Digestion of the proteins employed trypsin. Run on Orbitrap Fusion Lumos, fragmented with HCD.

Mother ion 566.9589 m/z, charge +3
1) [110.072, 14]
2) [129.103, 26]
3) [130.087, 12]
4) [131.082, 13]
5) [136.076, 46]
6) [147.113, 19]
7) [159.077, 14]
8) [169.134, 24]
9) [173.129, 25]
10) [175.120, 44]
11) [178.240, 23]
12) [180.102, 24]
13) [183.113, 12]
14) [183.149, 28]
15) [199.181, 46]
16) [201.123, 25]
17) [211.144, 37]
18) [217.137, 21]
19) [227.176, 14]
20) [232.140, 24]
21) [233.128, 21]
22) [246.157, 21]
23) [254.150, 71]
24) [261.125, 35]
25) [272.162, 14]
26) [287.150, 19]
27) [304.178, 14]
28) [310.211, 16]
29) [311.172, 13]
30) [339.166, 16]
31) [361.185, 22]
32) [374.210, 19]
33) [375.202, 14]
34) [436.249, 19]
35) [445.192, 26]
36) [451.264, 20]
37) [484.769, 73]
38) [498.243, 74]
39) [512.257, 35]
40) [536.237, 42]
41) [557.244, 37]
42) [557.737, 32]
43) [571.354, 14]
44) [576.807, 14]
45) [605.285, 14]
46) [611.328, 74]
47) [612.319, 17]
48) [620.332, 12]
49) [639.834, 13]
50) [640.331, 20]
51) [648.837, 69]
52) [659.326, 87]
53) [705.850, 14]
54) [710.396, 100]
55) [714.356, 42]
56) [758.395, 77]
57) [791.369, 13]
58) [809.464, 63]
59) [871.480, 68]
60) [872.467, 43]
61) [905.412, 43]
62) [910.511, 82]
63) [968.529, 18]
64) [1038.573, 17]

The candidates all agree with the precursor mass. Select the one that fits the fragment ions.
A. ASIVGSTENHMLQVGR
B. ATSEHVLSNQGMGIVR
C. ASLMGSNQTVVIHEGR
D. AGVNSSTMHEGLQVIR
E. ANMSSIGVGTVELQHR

Choose C, ASLMGSNQTVVIHEGR. Counting the matched b and y ions gives 5 for A, 1 for B, 15 for C, 2 for D and 2 for E.

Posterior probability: 99%
Peaks accounted for:
  110.072 Imm-H
  131.082 a2
  159.077 b2
  175.120 y1
  232.140 y2
  254.150 b3-H2O
  272.162 b3
  361.185 y3
  498.243 y4
  576.807 y10²⁺
  611.328 y5
  620.332 y11²⁺
  639.834 y12-H2O²⁺
  640.331 y12-NH3²⁺
  648.837 y12²⁺
  705.850 y13-NH3²⁺
  710.396 y6
  714.356 y13²⁺
  809.464 y7
  910.511 y8
  1038.573 y9